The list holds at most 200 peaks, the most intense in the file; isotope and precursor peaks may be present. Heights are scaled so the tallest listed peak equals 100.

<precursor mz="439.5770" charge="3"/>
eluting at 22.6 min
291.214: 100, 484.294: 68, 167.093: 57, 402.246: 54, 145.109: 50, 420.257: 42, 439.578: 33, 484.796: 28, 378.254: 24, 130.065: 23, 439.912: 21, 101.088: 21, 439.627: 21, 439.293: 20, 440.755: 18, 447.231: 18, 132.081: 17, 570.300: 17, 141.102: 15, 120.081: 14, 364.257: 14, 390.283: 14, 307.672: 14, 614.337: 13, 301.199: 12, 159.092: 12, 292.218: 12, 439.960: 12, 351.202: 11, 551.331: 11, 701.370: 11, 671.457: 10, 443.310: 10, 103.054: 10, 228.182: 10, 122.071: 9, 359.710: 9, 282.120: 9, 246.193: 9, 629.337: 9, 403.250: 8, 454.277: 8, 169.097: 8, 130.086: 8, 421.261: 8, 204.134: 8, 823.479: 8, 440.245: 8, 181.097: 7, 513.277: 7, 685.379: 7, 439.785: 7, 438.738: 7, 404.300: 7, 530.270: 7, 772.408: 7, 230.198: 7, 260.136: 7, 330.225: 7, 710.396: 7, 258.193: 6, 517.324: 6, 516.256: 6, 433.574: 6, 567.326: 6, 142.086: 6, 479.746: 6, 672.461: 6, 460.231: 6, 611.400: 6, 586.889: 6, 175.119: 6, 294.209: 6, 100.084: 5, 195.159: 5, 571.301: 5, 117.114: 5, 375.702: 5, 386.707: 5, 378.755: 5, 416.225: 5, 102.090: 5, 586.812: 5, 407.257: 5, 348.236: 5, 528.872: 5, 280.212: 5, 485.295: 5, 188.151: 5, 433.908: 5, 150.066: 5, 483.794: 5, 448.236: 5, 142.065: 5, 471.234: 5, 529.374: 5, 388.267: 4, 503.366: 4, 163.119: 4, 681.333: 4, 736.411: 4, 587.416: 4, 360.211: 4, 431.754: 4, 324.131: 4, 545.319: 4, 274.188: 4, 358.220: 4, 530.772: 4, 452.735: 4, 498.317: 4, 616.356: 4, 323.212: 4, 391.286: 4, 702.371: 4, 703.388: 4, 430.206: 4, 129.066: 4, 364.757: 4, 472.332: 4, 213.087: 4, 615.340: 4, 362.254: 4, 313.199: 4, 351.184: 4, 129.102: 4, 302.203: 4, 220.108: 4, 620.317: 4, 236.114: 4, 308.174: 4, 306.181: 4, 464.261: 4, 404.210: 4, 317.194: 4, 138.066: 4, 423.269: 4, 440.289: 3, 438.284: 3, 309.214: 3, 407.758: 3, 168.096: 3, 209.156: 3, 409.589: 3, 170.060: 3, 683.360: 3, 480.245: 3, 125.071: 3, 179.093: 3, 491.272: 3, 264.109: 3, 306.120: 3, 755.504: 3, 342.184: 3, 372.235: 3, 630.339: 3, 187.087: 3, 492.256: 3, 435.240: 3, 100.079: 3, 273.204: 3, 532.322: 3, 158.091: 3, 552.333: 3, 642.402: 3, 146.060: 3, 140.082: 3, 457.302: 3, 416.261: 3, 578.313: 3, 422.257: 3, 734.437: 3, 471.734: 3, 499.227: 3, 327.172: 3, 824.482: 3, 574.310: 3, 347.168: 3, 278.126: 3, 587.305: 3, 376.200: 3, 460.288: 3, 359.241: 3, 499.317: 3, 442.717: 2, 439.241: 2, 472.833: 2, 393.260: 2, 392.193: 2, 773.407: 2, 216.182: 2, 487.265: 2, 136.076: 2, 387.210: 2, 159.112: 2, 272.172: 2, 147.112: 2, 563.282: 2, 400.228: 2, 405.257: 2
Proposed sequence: (+144.10)-LTWASH(+57.02)EK(+144.10)
Posterior probability: 0.90
Calculated monoisotopic mass: 1315.7128 Da; Explained intensity: 33%; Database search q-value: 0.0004; Protein: Protein S100-A9 (S100A9, P06702); Location: 86-93; Organism: Homo sapiens; Observed mass: 1315.709 Da
Labelled peaks: y1 +K(+144.10) (291.214), y2 +E (420.257), y3 +H(+57.02) (614.337), y3++ (307.672), y4 +S (701.370), y4++ (351.184), y5 +A (772.408), y5++ (386.707), y6++ +W (479.746), y7++ +T (530.270), b1 +(+144.10)-L (258.193), b2 +T (359.241), b3 +W (545.319), b4 +A (616.356), b5 +S (703.388), y1-H2O (273.204), y1-NH3 (274.188), y2-H2O (402.246), y4-H2O (683.360), y4-H2O++ (342.184), y6-NH3++ (471.234), b5-H2O (685.379), a1 (230.198), a3 (517.324), precursor-H2O+++ (433.574), precursor+++ (439.578), imm(W) (159.092), whole tag (145.109), reporter (117.114), y1 isotope (292.218), y3++ isotope (308.174), y5++ isotope (387.210), y2-H2O isotope (403.250), y2 isotope (421.261), precursor-H2O+++ isotope (433.908), precursor+++ isotope (439.912), precursor+++ 2nd isotope (440.245), y6-NH3++ isotope (471.734), y6++ isotope (480.245), y7++ isotope (530.772), y3 isotope (615.340), y4 isotope (702.371), y5 isotope (773.407)

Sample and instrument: The sample originates from Homo sapiens. Sample conditions: material: brain vessel tissue; groups in itraq mix: control and three intracranial aneurysm subgroups (pooled). Cleavage enzyme: trypsin. Instrument = LTQ Orbitrap; fragmentation = HCD.